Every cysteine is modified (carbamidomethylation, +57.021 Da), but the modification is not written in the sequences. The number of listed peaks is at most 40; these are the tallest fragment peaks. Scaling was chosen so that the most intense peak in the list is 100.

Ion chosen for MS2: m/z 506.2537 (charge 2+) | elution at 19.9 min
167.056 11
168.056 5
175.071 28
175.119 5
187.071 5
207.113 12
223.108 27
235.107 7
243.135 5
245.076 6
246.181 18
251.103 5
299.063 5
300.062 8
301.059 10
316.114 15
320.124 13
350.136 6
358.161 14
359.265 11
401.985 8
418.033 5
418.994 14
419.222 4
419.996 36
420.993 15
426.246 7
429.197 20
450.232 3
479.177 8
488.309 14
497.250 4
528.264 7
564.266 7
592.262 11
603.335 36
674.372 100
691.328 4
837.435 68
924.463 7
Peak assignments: [(674.372, "y6"), (837.435, "y7"), (603.335, "y5"), (175.071, "b2"), (223.108, "internal SY-CO"), (429.197, "internal ADEL"), (246.181, "y2"), (316.114, "internal ADE"), (488.309, "y4"), (358.161, "internal DEL"), (320.124, "b3-H2O"), (207.113, "internal YA-CO"), (359.265, "y3"), (479.177, "internal YADE"), (924.463, "y8"), (235.107, "internal YA"), (350.136, "internal YAD"), (245.076, "internal DE"), (187.071, "internal AD"), (243.135, "internal EL"), (251.103, "internal SY"), (419.222, "y7++"), (497.250, "precursor-H2O++")]
Best hit: SSYADELVK (almost certain)
Modifications: none
Calculated monoisotopic mass: 1010.4920 Da
Mass error: +0.8 ppm
Bond coverage: 7 of 8
Neutral mass: 1010.493 Da
Cleavage: one end was not made by the enzyme
Residues the ladder does not order: V8-K9

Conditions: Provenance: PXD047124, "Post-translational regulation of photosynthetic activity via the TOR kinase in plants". Source organism: Nicotiana benthamiana. Agroinfiltrated leaves; biotin-labelled proteins enriched on streptavidin beads, or GFP-fusions immunoprecipitated with anti-GFP nanobody beads; on-bead or S-trap trypsin digestion; C18 nanoLC, Q Exactive Plus positive mode, top-10 DDA. Sample conditions: material: leaf. Enzyme: trypsin. Note that fragmentation was by HCD.